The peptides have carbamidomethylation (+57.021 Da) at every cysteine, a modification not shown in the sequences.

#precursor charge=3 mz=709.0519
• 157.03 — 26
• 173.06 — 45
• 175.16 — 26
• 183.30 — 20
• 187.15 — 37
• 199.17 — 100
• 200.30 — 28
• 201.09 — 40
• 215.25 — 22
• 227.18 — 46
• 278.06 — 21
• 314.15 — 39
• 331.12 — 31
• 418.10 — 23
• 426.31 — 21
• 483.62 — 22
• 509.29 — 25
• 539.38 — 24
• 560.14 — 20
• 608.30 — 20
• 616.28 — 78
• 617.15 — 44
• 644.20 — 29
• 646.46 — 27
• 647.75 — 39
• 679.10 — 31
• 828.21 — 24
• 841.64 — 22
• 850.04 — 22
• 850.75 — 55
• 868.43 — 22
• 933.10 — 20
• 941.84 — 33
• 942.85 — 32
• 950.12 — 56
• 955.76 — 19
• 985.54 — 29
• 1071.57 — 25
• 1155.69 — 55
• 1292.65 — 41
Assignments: 175.16: y1, 331.12: y3, 616.28: y6, 985.54: y9, 1155.69: y11, 1292.65: y12, 850.04: y15++, 950.12: y17++, 227.18: b2, 314.15: b3, 157.03: y1-H2O, 199.17: a2
Best candidate: LLSIYNEHGIQQIGVEVGR
Chance of being right: 99%
Calculated mass: 2124.1328 Da
Precursor mass error: +0.5 ppm
Protein match: Collagen alpha-1(XI) chain (COL11A1, P12107)
Location: 115-133
Organism: Homo sapiens
Specificity: one end was not made by the enzyme
Order not fixed by the main ion series: Y5-E7, G9-I10, Q11-I13, G14-E16, V17-G18

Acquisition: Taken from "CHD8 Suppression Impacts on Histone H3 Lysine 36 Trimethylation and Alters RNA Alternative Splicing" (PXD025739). Source organism: Homo sapiens. Sample details: strain: iPSC-derived neural progenitor line GM8330-8; material: nuclear fraction; treatment: CHD8 immunoprecipitation (antibody NB100-60418, C-terminal); extract: co-immunoprecipitate, in-gel trypsin digest. Digest: trypsin. MS2 spectra: HCD, acquired on Orbitrap Fusion. Fragments were measured at unit resolution, so match them within 0.5 m/z.